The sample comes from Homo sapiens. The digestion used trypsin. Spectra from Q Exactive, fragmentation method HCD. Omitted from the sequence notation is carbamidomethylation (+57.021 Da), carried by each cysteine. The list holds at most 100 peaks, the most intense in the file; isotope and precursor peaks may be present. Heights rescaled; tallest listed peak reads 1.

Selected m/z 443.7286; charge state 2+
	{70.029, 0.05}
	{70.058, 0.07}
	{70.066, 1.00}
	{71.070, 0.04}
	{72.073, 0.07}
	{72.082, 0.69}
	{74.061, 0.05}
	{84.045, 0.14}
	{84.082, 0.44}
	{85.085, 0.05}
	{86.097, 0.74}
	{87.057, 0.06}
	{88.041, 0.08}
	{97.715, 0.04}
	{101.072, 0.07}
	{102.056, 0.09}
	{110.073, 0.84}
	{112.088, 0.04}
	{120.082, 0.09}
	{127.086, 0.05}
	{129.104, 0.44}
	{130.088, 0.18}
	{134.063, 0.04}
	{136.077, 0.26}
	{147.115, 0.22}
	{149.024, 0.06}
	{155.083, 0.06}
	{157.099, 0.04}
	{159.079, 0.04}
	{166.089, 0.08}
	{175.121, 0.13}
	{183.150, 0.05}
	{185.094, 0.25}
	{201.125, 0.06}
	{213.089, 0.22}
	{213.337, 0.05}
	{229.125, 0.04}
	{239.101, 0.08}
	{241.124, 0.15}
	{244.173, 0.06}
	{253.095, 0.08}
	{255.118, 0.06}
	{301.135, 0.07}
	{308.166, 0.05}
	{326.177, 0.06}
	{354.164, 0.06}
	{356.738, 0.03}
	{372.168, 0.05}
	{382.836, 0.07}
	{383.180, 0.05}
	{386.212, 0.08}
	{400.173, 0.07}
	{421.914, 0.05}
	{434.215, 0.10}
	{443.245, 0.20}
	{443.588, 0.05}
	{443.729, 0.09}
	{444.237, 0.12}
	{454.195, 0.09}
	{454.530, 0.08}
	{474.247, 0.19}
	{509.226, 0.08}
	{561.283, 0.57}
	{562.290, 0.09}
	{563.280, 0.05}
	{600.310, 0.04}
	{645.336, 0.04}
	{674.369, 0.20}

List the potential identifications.
DPLSGQNR, 98%

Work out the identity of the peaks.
[(70.066, "P immonium"), (71.070, "P immonium M+1"), (84.045, "Q-NH3 immonium"), (86.097, "L/I immonium"), (87.057, "N immonium"), (88.041, "a1"), (101.072, "Q immonium"), (112.088, "R-NH3 immonium"), (175.121, "y1"), (185.094, "a2"), (213.089, "b2"), (308.166, "b3-H2O"), (326.177, "b3"), (386.212, "y7²⁺"), (443.729, "p²⁺"), (474.247, "y4"), (561.283, "y5"), (562.290, "y5 M+1"), (674.369, "y6")]

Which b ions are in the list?
b2 and b3.

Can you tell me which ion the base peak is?
Peak at m/z 70.066, assigned P immonium: the immonium ion of proline.

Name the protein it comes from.
Heterogeneous nuclear ribonucleoprotein R (HNRNPR, O43390), residues 199 to 206.

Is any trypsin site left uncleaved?
None were missed.